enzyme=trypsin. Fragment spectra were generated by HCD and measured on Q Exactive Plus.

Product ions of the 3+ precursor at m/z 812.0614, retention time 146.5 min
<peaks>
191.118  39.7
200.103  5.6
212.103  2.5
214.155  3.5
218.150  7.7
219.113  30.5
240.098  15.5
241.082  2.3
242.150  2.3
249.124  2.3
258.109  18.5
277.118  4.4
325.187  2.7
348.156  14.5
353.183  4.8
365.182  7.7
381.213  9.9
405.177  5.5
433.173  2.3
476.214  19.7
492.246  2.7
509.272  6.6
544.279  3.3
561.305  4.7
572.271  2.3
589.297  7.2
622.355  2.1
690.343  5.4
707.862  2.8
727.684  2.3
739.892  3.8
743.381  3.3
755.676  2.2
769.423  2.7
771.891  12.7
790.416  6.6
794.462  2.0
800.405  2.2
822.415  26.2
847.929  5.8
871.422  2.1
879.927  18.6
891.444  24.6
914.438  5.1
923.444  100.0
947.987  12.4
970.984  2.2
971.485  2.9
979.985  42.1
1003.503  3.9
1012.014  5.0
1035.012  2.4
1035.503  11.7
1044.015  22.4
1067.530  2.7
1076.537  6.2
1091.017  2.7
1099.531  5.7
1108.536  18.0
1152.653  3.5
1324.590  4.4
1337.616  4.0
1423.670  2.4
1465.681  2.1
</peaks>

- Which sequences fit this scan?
  AFEQISDTGAM[+15.9949]DRVQFIQYAK (0.99)

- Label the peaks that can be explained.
  m/z 218.150: y2 +AK
m/z 381.213: y3 +Y
m/z 509.272: y4 +Q
m/z 622.355: y5 +I
m/z 769.423: y6 +F
m/z 1152.653: y9 +RVQ
m/z 707.862: y11^2 +M[+15.9949]D
m/z 743.381: y12^2 +A
m/z 771.891: y13^2 +G
m/z 822.415: y14^2 +T
m/z 879.927: y15^2 +D
m/z 923.444: y16^2 +S
m/z 979.985: y17^2 +I
m/z 1044.015: y18^2 +Q
m/z 1108.536: y19^2 +E
m/z 219.113: b2 +AF
m/z 348.156: b3 +E
m/z 476.214: b4 +Q
m/z 589.297: b5 +I
m/z 492.246: y4-NH3
m/z 739.892: y13-CH4SO^2
m/z 790.416: y14-CH4SO^2
m/z 847.929: y15-CH4SO^2
m/z 871.422: y15-NH3^2
m/z 891.444: y16-CH4SO^2
m/z 914.438: y16-H2O^2
m/z 947.987: y17-CH4SO^2
m/z 970.984: y17-H2O^2
m/z 1012.014: y18-CH4SO^2
m/z 1035.012: y18-H2O^2
m/z 1035.503: y18-NH3^2
m/z 1076.537: y19-CH4SO^2
m/z 1099.531: y19-H2O^2
m/z 572.271: b5-NH3
m/z 191.118: a2
m/z 561.305: a5
m/z 214.155: int. QI-CO
m/z 240.098: int. EQ-H2O
m/z 242.150: int. QI
m/z 249.124: int. FE-CO
m/z 258.109: int. EQ
m/z 277.118: int. FE
m/z 405.177: int. FEQ
m/z 971.485: y17-H2O^2+i